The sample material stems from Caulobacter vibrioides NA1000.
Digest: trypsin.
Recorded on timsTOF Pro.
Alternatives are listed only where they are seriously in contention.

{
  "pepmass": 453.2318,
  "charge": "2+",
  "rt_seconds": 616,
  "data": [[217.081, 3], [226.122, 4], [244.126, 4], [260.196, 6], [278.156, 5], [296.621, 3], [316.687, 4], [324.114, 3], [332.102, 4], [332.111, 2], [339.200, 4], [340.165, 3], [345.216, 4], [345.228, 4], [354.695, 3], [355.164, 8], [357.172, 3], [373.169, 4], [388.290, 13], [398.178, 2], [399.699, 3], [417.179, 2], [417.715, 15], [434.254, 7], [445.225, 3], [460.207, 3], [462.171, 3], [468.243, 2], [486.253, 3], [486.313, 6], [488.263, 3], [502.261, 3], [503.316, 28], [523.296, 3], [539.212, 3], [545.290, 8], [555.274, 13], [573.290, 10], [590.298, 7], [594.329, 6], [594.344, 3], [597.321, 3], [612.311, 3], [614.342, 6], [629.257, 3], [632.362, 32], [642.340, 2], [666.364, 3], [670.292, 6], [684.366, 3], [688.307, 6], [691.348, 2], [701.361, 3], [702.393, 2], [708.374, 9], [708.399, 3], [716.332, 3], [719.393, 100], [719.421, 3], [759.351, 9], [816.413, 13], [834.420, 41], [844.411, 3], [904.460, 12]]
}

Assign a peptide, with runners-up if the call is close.
- ADSEDKLK [99%]

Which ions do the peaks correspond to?
y6 at 719.393, y7 at 834.420, y5 at 632.362, y4 at 503.316, y7²⁺ at 417.715, y7-H2O at 816.413, y3 at 388.290, b7 at 759.351, int EDK-H2O at 355.164, y2 at 260.196, y5-H2O at 614.342, y5²⁺ at 316.687, int EDK at 373.169, int SE at 217.081, int SEDK at 460.207, int EDKL at 486.253, int DSE at 332.111

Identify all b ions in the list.
b7.